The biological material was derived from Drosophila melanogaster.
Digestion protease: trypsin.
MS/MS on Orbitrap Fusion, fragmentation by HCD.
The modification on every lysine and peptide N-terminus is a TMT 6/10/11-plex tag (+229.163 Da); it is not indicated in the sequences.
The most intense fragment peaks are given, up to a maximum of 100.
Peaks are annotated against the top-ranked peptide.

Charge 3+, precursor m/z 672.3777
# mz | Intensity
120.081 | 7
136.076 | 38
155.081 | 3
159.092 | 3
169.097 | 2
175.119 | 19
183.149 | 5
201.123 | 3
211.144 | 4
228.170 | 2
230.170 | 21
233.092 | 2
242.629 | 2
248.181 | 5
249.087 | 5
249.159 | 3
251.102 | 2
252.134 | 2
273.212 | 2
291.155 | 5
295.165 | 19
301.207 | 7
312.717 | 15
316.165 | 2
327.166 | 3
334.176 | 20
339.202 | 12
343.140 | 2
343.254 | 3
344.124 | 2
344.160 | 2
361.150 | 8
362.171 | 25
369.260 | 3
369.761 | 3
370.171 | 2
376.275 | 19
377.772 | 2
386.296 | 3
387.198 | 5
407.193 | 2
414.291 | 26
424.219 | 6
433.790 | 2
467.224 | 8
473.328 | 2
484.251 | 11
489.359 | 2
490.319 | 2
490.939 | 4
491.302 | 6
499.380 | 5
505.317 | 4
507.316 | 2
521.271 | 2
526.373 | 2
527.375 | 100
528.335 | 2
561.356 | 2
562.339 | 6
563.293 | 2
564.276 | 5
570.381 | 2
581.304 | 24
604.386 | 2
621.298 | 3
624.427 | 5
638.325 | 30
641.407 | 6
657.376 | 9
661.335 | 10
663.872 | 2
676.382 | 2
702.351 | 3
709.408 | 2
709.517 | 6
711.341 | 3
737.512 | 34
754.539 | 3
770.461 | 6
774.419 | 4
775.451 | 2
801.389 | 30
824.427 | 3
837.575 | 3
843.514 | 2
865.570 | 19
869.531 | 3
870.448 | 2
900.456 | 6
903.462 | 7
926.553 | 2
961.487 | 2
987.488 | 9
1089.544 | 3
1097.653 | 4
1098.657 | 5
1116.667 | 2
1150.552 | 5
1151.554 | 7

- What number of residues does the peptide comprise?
  Residue count: 16.

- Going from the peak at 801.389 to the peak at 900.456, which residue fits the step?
  Between the peaks lies a gap of 99.067, matching valine (V), for which the residue mass is 99.068.

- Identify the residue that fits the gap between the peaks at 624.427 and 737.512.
  The gap amounts to 113.085; the matching residue is leucine or isoleucine (L/I) at residue mass 113.084.

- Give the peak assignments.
  immonium Y 136.076, internal GP 155.081, y1 175.119, internal LP-CO 183.149, internal LP 211.144, tag ion 230.170, internal YS-H2O 233.092, y4^2 242.629, internal YS 251.102, internal GPP 252.134, a1 273.212, y5^2 291.155, b1 301.207, internal PLQ 339.202, y3-NH3 370.171, a2 386.296, y3 387.198, internal SVYG 407.193, b2 414.291, y4-NH3 467.224, y4 484.251, a3 499.380, b3 527.375, y5-H2O 563.293, y5-NH3 564.276, y5 581.304, y6-NH3 621.298, b4 624.427, y6 638.325, a5 709.517, b5 737.512, y7 801.389, a6 837.575, b6 865.570, y8 900.456, y9 987.488, b8-H2O 1097.653, b8-H2O+i 1098.657, y10 1150.552, y10+i 1151.554

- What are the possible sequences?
  ALLPLQYSVYGPPPDR
Estimated confidence: high, 99%

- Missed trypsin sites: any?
  None.

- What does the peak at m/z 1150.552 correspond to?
  The ion at m/z 1150.552 is y10, corresponding to the last 10 residues (YSVYGPPPDR), charge 1+.

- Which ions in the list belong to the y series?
  y1, y3, y4, y5, y6, y7, y8, y9 and y10.